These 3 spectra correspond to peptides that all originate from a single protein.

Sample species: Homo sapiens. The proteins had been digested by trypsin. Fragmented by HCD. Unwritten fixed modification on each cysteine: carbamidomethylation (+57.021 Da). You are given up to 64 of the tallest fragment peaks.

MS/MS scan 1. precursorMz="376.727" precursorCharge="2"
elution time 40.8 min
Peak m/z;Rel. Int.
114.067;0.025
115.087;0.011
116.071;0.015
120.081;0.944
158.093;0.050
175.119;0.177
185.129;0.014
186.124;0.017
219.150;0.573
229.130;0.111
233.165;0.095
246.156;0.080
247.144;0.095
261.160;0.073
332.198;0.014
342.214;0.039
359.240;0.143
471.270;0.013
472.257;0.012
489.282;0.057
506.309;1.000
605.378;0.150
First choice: FVFLAR (prob. 0.99)
Peak annotations: y1+ (175.119), y2+ (246.156), y3+ (359.240), y4+ (506.309), y5+ (605.378), b2+ (247.144), y1-NH3+ (158.093), y3-NH3+ (342.214), b4-H2O+ (489.282), a2+ (219.150), int. LA (185.129), int. FL-CO (233.165), int. FL (261.160), int. FLA (332.198), imm. F (120.081)

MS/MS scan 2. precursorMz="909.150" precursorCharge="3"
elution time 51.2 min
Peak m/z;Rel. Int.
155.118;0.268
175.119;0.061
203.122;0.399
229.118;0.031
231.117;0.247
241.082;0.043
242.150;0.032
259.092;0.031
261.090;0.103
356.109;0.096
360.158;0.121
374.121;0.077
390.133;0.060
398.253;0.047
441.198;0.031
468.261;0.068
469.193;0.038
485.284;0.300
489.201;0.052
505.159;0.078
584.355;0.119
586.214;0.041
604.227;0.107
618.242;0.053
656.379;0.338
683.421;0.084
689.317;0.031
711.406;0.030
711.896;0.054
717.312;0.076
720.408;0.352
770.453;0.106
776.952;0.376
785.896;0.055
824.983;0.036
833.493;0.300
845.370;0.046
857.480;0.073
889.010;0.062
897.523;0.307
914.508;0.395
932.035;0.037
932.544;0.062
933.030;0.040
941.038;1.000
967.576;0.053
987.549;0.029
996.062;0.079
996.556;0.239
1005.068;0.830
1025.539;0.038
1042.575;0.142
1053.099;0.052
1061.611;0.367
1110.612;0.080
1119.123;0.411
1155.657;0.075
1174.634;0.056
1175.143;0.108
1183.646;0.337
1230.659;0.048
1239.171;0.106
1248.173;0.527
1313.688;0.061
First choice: VMEEDLQSQLLQRLQGSSVVPVNR (prob. 0.99)
Peak annotations: y1+ (175.119), y4+ (485.284), y5+ (584.355), y6+ (683.421), y7+ (770.453), y8+ (857.480), y9+ (914.508), y10+ (1042.575), y11+ (1155.657), y12++ (656.379), y13++ (720.408), y14++ (776.952), y15++ (833.493), y16++ (897.523), y17++ (941.038), y18++ (1005.068), y19++ (1061.611), y20++ (1119.123), y21++ (1183.646), y22++ (1248.173), y23++ (1313.688), b2+ (231.117), b3+ (360.158), b4+ (489.201), b5+ (604.227), b6+ (717.312), b7+ (845.370), b13++ (785.896), y4-NH3+ (468.261), y10-NH3+ (1025.539), y13-H2O++ (711.406), y13-NH3++ (711.896), y15-NH3++ (824.983), y16-NH3++ (889.010), y17-H2O++ (932.035), y18-H2O++ (996.062), y18-NH3++ (996.556), y19-NH3++ (1053.099), y20-NH3++ (1110.612), y21-H2O++ (1174.634), y22-H2O++ (1239.171), b5-H2O+ (586.214), a2+ (203.122), a6+ (689.317), int. DL (229.118), int. EE-H2O (241.082), int. LQ (242.150), int. EE (259.092), int. ME (261.090), int. EED-H2O (356.109), int. EED (374.121), int. MEE (390.133), int. LQR (398.253), int. MEED (505.159), y17-H2O++ 13C (932.544), y21-H2O++ 13C (1175.143)

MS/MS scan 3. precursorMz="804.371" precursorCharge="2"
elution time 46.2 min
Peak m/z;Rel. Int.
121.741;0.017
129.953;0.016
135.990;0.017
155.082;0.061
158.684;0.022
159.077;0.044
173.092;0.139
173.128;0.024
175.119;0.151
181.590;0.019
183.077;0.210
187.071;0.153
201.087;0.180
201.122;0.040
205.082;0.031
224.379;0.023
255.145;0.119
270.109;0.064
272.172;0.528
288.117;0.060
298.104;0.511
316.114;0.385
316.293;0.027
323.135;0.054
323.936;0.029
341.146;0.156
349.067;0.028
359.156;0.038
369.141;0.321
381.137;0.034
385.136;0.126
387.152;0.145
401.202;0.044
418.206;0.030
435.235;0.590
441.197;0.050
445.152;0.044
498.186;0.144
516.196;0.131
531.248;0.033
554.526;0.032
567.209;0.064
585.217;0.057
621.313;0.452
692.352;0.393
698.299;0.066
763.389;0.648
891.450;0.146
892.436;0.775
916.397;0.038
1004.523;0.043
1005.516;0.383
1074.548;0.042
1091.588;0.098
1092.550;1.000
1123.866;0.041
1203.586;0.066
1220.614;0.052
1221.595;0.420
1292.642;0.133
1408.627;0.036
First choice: EADAESLQ[Deamidated]AAWYPR (prob. 0.99)
Peak annotations: y1+ (175.119), y2+ (272.172), y3+ (435.235), y4+ (621.313), y5+ (692.352), y6+ (763.389), y7+ (892.436), y8+ (1005.516), y9+ (1092.550), y10+ (1221.595), b2+ (201.087), b3+ (316.114), b4+ (387.152), b5+ (516.196), b9+ (916.397), y2-NH3+ (255.145), y3-NH3+ (418.206), y9-H2O+ (1074.548), y10-H2O+ (1203.586), b2-H2O+ (183.077), b3-H2O+ (298.104), b4-H2O+ (369.141), b5-H2O+ (498.186), b6-H2O+ (585.217), b7-H2O+ (698.299), a2+ (173.092), a3+ (288.117), a4+ (359.156), int. AD-CO (159.077), int. SL-CO (173.128), int. AD (187.071), int. SL (201.122), int. AESL (401.202)

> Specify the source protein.
8-oxo-dGDP phosphatase NUDT18 (NUDT18, Q6ZVK8).

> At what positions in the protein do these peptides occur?
FVFLAR (118-123), EADAESLQAAWYPR (134-147), VMEEDLQSQLLQRLQGSSVVPVNR (300-323).

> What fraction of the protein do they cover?
The coverage comes to 44 of 323 residues, or 14%.